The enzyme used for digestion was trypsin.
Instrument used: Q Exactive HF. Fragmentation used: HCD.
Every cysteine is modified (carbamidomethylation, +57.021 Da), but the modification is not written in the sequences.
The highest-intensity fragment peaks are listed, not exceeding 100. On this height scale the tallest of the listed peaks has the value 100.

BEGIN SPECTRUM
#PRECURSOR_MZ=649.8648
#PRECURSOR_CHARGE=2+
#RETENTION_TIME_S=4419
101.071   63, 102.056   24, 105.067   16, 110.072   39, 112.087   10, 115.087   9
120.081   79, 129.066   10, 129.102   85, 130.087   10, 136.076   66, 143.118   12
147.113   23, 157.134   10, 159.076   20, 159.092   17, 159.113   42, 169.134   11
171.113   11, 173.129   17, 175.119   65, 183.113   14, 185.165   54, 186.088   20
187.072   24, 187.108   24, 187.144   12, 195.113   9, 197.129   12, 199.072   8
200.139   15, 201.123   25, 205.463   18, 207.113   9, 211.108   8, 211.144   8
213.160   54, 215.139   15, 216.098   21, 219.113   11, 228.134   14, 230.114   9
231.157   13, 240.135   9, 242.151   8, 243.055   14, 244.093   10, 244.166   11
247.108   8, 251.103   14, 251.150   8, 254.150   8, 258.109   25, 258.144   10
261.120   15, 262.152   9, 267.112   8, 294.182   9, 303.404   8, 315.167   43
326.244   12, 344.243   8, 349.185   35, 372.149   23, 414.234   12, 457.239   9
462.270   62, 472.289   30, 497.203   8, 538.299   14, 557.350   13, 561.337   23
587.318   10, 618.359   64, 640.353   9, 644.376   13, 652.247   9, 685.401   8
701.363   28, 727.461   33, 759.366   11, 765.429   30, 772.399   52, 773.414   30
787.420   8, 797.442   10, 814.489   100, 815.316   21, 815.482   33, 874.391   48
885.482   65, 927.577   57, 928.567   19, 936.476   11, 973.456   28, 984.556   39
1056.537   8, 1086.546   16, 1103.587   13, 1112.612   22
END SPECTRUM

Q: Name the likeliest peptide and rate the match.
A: SVQVLAYYTVR (almost certain, 99%)

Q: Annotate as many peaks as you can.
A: 136.076 Y immonium, 885.482 y7, 175.119 y1, 101.071 Q immonium, 772.399 y6, 315.167 b3, 159.113 a2, 984.556 y8, 701.363 y5, 187.108 b2, 1112.612 y9, 538.299 y4, 414.234 b4, 112.087 R-NH3 immonium

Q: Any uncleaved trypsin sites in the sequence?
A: No.